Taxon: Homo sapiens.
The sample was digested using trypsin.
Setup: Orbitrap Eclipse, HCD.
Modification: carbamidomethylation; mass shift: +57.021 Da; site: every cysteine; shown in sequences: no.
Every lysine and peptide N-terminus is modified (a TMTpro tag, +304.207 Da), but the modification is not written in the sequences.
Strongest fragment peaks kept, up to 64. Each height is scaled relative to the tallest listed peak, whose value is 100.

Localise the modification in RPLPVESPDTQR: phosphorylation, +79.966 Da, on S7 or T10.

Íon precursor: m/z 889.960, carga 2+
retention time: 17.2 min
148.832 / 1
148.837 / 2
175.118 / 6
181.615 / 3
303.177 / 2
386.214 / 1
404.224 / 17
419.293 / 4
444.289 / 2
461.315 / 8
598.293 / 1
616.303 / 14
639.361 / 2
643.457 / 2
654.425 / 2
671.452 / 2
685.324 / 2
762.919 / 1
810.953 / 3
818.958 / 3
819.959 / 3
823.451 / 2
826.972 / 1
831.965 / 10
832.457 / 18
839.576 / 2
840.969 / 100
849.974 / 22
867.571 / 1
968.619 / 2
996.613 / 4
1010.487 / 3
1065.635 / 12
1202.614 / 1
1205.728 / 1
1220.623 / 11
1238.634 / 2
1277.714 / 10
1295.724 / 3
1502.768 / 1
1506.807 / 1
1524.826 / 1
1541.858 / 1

The assignment to S7 agrees with y3 at 404.224 and y5 at 616.303, while the assignment to T10 does not. Position of the modification: S7. Written out: RPLPVES(ph)PDTQR.

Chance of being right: 99%
Assignments: y1 at 175.118, y2 at 303.177, y3-H2O at 386.214, y3 at 404.224, b1 at 461.315, y5-H2O at 598.293, y5 at 616.303, b9-H3PO4^2 at 639.361, a3 at 643.457, b3-NH3 at 654.425, b3 at 671.452, y6-H3PO4 at 685.324, a5 at 839.576, parent-H3PO4^2 at 840.969, b5 at 867.571, a6 at 968.619, b6 at 996.613, y9-H3PO4 at 1010.487, b7-H3PO4 at 1065.635, y11-H3PO4 at 1220.623, b9-H3PO4 at 1277.714, b11-H3PO4 at 1506.807